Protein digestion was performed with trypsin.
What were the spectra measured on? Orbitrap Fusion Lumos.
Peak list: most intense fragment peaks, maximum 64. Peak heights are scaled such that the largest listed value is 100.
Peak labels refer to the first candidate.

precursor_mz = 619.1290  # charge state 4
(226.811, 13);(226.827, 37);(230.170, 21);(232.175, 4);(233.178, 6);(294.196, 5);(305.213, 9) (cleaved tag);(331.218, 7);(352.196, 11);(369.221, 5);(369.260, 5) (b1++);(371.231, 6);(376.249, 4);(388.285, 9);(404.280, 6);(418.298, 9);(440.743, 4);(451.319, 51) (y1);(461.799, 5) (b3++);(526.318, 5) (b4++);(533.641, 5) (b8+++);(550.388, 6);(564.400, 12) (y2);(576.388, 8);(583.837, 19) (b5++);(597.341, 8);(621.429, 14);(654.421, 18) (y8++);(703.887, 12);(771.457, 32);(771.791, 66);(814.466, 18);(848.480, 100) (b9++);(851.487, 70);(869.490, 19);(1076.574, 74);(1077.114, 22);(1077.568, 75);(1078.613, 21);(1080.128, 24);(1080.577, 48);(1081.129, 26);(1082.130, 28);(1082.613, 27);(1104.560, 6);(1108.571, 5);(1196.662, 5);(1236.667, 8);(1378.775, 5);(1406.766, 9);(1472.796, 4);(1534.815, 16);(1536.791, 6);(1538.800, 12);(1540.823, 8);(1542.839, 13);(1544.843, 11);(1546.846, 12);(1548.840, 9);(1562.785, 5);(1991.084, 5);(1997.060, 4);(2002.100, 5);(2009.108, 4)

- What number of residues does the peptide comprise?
  Peptide length = 13 residues.

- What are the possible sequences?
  {"[+304.2071]-K[+304.2071]GQEDYLRPLTLK[+304.2071]": "secure, 99%"}

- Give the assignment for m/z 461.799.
  That's b3++ at m/z 461.799, in other words the first 3 residues (KGQ), charge 2+.

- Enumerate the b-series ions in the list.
  b1, b3, b4, b5, b8 and b9.

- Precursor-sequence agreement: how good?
  The deviation from the calculated m/z of 619.1294 is -0.7 ppm.

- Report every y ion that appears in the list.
  y1, y2 and y8.